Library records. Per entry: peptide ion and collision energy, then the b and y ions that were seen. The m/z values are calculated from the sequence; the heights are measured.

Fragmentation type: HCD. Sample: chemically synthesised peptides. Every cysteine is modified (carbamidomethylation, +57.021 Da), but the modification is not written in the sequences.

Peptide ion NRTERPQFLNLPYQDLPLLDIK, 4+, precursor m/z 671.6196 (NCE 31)
147.1128 5 y1
260.1969 5 y2
349.7260 6 y6²⁺
375.2238 4 y3
419.5547 2 b10³⁺
488.3079 4 y4
515.2649 3 b8²⁺
571.8069 2 b9²⁺
601.3920 2 y5
624.9832 3 b15³⁺
628.8284 38 b10²⁺
657.8688 3 y11²⁺
685.3704 100 b11²⁺
698.4447 37 y6
733.8968 2 b12²⁺
811.5287 6 y7
815.4285 27 b13²⁺
879.4577 4 b14²⁺
901.5085 2 y15²⁺
926.5557 12 y8
936.9712 32 b15²⁺
993.5132 5 b16²⁺
1054.6143 6 y9
1217.6776 4 y10

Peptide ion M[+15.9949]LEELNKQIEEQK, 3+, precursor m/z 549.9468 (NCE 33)
147.1128 39 y1
261.1267 36 b2
275.1714 44 y2
323.6740 2 y5²⁺
387.7032 2 y6²⁺
390.1693 21 b3
404.2140 25 y3
451.7507 20 y7²⁺
501.7499 5 b8²⁺
508.7722 23 y8²⁺
519.2119 14 b4
533.2566 73 y4
565.3142 27 y9²⁺
629.8355 34 y10²⁺
632.2960 5 b5
646.3406 100 y5
694.3568 78 y11²⁺
746.3389 2 b6
750.8989 39 y12²⁺
774.3992 58 y6
874.4339 5 b7
902.4942 20 y7
1002.4924 7 b8
1016.5371 18 y8
1129.6212 4 y9

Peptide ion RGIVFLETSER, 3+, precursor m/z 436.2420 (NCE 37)
175.1190 47 y1
214.1299 3 b2
246.6243 1 y4²⁺
304.1616 11 y2
327.2139 26 b3
391.1936 31 y3
426.2823 90 b4
492.2412 74 y4
573.3508 100 b5
621.2839 69 y5
686.4348 16 b6
734.3679 18 y6
815.4774 4 b7
881.4363 3 y7